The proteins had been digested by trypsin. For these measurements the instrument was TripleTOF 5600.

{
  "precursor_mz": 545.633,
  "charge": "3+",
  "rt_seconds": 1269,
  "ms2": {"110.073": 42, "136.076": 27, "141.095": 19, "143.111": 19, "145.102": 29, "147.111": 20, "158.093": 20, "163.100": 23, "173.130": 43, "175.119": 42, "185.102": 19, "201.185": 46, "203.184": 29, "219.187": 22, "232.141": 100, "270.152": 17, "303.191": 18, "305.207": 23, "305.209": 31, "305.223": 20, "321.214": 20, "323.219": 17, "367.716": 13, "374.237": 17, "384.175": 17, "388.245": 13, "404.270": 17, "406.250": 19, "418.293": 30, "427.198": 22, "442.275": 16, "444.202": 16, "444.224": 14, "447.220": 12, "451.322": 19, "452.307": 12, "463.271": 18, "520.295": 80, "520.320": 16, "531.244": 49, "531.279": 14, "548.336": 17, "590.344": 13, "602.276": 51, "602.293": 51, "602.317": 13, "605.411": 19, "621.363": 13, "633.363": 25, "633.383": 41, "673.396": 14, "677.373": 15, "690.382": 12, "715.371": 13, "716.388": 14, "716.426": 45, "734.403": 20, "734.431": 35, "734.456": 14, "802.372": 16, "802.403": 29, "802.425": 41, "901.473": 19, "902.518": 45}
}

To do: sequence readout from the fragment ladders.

Precursor: m/z 545.633; charge: 3+; neutral mass: 1633.877 Da.

The y series is read from the C-terminus and starts from water plus a proton (19.018):
y1 175.119: +156.101 = R
y2 232.141: +57.022 = G
y4 444.224: +212.083 = tentatively D + P, order unknown
y5 531.244: +87.020 = S
y6 602.293: +71.049 = A
y7 715.371: +113.078 = L/I
y8 802.403: +87.032 = S
y9 901.473: +99.070 = V
Between the last y ion and the whole peptide (MH+): 733.41 = a gap that this step does not resolve

From a start of one proton (1.007), the b ions read from the N-terminal end:
b? 520.295: +519.288 = tentatively N + T, or Q + S, after taking off the terminal +304.21, order unknown
b? 633.383: +113.088 = L/I
b? 734.431: +101.048 = T

Reading, N- to C-terminus: {519.288}LTVSLAS{212.083}GR (unresolved stretches are given as masses). L stands for leucine or isoleucine, which have the same mass.

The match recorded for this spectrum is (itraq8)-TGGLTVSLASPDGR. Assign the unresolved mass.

519.288 = (itraq8)-TGG (calculated 519.296)
212.083 = PD (calculated 212.080)
Whole peptide: calculated 1633.894 Da, measured 1633.877.

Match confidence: confident
Labelled peaks:
y1-NH3+	158.093
y1+	175.119
y2+	232.141
intact tag	305.209
y4-NH3+	427.198
y4+	444.224
b3+	520.295
y5+	531.244
y6+	602.293
b4+	633.383
y7+	715.371
b5-H2O+	716.426
b5+	734.431
y8+	802.403
y9+	901.473
b7-H2O+	902.518